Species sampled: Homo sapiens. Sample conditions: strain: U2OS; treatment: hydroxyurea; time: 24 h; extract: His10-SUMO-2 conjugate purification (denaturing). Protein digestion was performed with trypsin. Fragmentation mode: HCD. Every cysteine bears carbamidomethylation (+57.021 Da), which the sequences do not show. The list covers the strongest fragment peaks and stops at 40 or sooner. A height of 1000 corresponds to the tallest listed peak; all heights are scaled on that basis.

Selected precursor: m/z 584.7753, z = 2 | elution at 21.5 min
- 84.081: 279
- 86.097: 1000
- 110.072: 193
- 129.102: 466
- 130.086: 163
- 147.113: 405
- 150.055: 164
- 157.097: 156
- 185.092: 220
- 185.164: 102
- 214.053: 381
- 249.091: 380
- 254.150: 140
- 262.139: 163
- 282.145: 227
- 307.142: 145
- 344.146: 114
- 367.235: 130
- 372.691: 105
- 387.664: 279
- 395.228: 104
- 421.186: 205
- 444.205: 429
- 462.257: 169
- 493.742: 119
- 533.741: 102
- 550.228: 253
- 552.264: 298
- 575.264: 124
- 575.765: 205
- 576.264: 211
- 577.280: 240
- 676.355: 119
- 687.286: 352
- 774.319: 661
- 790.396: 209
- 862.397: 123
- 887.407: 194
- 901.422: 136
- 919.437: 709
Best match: [Gln->pyro-Glu]-QAVLSHENCK
Conf.: 0.99
Modifications: cyclisation to pyroglutamate on the N-terminus
Formula: C48H77N15O17S
Calculated monoisotopic mass: 1167.5343 Da
Precursor error: +1.5 ppm
Protein match: Zinc finger protein 142 (ZNF142, P52746)
Position in protein: 557-566
Organism: Homo sapiens
Precursor neutral mass: 1167.536 Da
Order taken from the database: Q1-A2
Interpreted peaks:
ion	m/z
imm(K-17)	84.081
imm(L/I)	86.097
imm(H)	110.072
y1-18	129.102
y1-17	130.086
y1	147.113
a3	254.150
b3	282.145
y2	307.142
y5(2+)	344.146
a4	367.235
y6(2+)	387.664
b4	395.228
y3	421.186
y7(2+)	444.205
y8(2+)	493.742
y4	550.228
parent-18(2+)	575.765
parent-17(2+)	576.264
y5	687.286
y6	774.319
b8	862.397
y7	887.407